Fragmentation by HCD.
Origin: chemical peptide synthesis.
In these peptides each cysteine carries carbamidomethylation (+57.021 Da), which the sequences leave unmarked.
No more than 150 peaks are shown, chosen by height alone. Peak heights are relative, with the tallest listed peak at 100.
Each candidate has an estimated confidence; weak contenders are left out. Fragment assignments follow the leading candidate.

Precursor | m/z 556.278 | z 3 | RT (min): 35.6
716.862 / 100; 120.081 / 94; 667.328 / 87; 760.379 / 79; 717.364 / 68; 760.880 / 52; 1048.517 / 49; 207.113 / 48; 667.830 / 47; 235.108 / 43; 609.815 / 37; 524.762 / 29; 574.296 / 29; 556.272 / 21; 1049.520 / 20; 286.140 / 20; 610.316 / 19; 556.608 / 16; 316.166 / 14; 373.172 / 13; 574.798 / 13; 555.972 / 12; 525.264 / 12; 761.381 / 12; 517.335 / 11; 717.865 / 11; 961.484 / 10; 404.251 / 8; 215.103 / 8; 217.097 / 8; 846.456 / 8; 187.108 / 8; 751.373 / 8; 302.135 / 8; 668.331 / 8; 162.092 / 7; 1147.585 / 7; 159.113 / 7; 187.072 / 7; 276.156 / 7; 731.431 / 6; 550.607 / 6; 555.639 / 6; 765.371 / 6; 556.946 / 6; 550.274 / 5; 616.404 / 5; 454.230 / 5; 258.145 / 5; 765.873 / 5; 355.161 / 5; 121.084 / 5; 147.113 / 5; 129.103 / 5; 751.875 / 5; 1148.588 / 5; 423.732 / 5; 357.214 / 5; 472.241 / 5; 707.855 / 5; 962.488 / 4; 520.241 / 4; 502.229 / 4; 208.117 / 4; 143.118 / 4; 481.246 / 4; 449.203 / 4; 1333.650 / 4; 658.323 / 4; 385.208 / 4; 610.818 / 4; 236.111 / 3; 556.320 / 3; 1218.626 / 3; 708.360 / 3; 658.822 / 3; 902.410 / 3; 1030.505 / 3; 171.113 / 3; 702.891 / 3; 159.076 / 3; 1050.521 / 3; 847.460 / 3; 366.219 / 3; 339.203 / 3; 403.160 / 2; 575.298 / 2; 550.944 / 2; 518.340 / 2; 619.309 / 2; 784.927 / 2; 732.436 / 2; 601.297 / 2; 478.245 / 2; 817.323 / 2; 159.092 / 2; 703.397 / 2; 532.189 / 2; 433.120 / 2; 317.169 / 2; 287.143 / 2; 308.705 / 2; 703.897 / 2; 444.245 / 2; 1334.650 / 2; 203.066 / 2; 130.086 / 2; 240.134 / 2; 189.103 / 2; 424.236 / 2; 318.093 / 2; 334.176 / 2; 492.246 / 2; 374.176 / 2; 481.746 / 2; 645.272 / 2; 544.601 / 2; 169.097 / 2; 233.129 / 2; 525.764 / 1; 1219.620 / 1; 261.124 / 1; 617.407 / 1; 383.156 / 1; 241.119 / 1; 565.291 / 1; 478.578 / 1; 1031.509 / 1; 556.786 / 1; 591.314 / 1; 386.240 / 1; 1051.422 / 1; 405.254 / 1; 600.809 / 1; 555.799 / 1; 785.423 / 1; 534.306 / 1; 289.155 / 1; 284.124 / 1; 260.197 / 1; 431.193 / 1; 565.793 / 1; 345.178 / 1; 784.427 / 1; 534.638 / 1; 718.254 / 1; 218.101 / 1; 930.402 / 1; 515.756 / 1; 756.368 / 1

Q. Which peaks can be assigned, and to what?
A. y(1) +K 147.113, y(2) +E 276.156, y(3) +K 404.251, y(4) +L 517.335, y(5) +V 616.404, y(5)^2 308.705, y(6) +D 731.431, y(6)^2 366.219, y(7) +D 846.456, y(7)^2 423.732, y(8) +D 961.484, y(8)^2 481.246, y(9) +S 1048.517, y(9)^2 524.762, y(10) +V 1147.585, y(10)^2 574.296, y(11) +A 1218.626, y(11)^2 609.815, y(12) +D 1333.650, y(12)^2 667.328, y(13)^2 +V 716.862, y(13)^3 478.245, y(14)^2 +S 760.379, b(2) +FS 235.108, b(3) +V 334.176, b(4) +D 449.203, b(5) +A 520.241, b(6) +V 619.309, b(10) 1051.422, y(1)-H2O 129.103, y(1)-NH3 130.086, y(2)-H2O 258.145, y(3)-H2O 386.240, y(6)-H2O^2 357.214, y(8)-H2O^2 472.241, y(9)-H2O 1030.505, y(9)-H2O^2 515.756, y(10)-H2O^2 565.291, y(11)-H2O^2 600.809, y(12)-H2O^2 658.323, y(13)-H2O^2 707.855, y(14)-H2O^2 751.373, b(2)-H2O 217.097, b(3)-H2O 316.166, b(4)-H2O 431.193, b(5)-H2O 502.229, b(6)-H2O 601.297, a(2) 207.113, a(5) 492.246, a(6) 591.314, precursor-H2O^3 550.274, AV-CO internal 143.118, DA-CO internal 159.076, SV-CO internal 159.113, SV-H2O internal 169.097, AV internal 171.113, DA internal 187.072, SV internal 187.108, SD internal 203.066, VD internal 215.103, SVD-H2O internal 284.124, VDA internal 286.140, SVD internal 302.135, SDD internal 318.093, SVDA internal 373.172, VDAV internal 385.208, SDDD internal 433.120, imm F 120.081, imm F 13C 121.084, a(2) 13C 208.117, b(2)-H2O 13C 218.101, b(2) 13C 236.111, VDA internal 13C 287.143, b(3)-H2O 13C 317.169, SVDA internal 13C 374.176, y(3) 13C 405.254, y(7)^2 13C 424.236, y(13)^3 13C 478.578, y(8)^2 13C 481.746, y(4) 13C 518.340, y(9)^2 13C 525.264, y(9)^2 13C2 525.764, precursor-H2O^3 13C 550.607, precursor-H2O^3 13C2 550.944, y(10)-H2O^2 13C 565.793, y(10)^2 13C 574.798, y(10)^2 13C2 575.298, y(11)^2 13C 610.316, y(11)^2 13C2 610.818, y(5) 13C 617.407, y(12)-H2O^2 13C 658.822, y(12)^2 13C 667.830, y(12)^2 13C2 668.331, y(13)-H2O^2 13C 708.360, y(13)^2 13C 717.364, y(13)^2 13C2 717.865, y(6) 13C 732.436, y(14)-H2O^2 13C 751.875, y(14)^2 13C 760.880, y(14)^2 13C2 761.381, y(7) 13C 847.460, y(8) 13C 962.488, y(9)-H2O 13C 1031.509, y(9) 13C 1049.520, y(9) 13C2 1050.521, y(10) 13C 1148.588, y(11) 13C 1219.620, y(12) 13C 1334.650

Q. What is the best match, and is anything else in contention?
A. FSVDAVSDDDVLKEK (prob. 99%)